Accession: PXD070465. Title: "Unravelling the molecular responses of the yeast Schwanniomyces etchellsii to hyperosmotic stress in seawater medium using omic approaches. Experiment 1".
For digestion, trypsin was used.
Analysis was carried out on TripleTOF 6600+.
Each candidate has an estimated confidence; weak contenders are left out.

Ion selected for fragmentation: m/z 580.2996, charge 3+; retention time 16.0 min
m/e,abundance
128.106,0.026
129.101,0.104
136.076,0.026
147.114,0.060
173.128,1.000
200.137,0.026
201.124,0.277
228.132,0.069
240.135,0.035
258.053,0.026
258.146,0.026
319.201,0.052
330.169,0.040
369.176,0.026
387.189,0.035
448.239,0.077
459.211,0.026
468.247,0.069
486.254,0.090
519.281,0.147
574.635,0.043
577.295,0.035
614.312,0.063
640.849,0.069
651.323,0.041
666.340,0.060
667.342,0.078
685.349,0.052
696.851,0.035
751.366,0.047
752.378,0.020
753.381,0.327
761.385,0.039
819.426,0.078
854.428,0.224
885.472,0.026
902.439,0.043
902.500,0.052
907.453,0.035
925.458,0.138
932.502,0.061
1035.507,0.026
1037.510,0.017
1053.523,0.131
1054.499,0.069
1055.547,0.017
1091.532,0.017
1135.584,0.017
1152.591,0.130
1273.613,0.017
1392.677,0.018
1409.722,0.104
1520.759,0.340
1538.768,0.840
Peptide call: SIEEKVQATSFAEATK
How sure: very high
Modified residues: none | Molecular formula: C75H123N19O28 | Precursor mass error: -0.9 ppm | Share of listed intensity explained: 83% | Bonds covered: 13 of 15 | Neutral mass: 1737.877 Da | Order not fixed by the main ion series: S1-I2, A14-T15
Fragment assignments:
| m/z | ion |
|---|---|
| 129.101 | y1-H2O |
| 147.114 | y1 |
| 173.128 | a2 |
| 201.124 | b2 |
| 240.135 | int EK-H2O |
| 258.146 | int EK |
| 319.201 | y3 |
| 330.169 | b3 |
| 369.176 | int EEK-H2O |
| 387.189 | int EEK |
| 448.239 | y4 |
| 459.211 | b4 |
| 486.254 | int EEKV |
| 519.281 | y5 |
| 574.635 | parent-NH3^3 |
| 640.849 | y12^2 |
| 666.340 | y6 |
| 696.851 | y13-NH3^2 |
| 753.381 | y7 |
| 761.385 | y14-NH3^2 |
| 854.428 | y8 |
| 885.472 | b8 |
| 907.453 | y9-H2O |
| 925.458 | y9 |
| 1035.507 | y10-H2O |
| 1053.523 | y10 |
| 1055.547 | b10-H2O |
| 1135.584 | y11-NH3 |
| 1152.591 | y11 |
| 1409.722 | y13 |
| 1520.759 | y14-H2O |
| 1538.768 | y14 |